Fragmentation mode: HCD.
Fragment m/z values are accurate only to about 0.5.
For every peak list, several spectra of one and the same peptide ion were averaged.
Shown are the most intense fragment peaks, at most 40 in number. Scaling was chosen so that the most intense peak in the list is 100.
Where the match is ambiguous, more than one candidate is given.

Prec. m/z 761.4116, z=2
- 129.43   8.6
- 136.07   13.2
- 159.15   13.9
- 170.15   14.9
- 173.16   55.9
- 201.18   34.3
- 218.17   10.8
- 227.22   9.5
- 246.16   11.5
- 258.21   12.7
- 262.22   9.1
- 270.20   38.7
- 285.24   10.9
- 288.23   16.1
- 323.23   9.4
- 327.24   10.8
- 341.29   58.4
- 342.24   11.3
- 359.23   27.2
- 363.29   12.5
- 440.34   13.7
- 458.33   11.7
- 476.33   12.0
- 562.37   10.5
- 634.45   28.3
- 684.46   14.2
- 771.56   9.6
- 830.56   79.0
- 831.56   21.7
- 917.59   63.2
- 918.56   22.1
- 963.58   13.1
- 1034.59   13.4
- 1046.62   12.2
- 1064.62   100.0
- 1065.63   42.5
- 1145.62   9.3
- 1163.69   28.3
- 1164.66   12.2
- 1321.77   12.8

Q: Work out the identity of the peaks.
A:
m/z 262.22: y2 +DK
m/z 363.29: y3 +T
m/z 476.33: y4 +L
m/z 634.45: y6 +GT
m/z 830.56: y8 +PV
m/z 917.59: y9 +S
m/z 1064.62: y10 +F
m/z 1163.69: y11 +V
m/z 1321.77: y13 +SA
m/z 201.18: b2 +SL
m/z 288.23: b3 +S
m/z 359.23: b4 +A
m/z 458.33: b5 +V
m/z 1046.62: b11
m/z 1145.62: y11-H2O
m/z 270.20: b3-H2O
m/z 341.29: b4-H2O
m/z 440.34: b5-H2O
m/z 771.56: b8-H2O
m/z 173.16: a2
m/z 831.56: y8 iso1
m/z 918.56: y9 iso1
m/z 1065.63: y10 iso1
m/z 1164.66: y11 iso1

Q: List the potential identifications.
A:
- SLSAVFSPVGTLTDK, secure

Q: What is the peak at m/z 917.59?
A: At m/z 917.59: y9, corresponding to the last 9 residues (SPVGTLTDK), charge 1+.

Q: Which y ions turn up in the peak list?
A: y2, y3, y4, y6, y8, y9, y10, y11 and y13.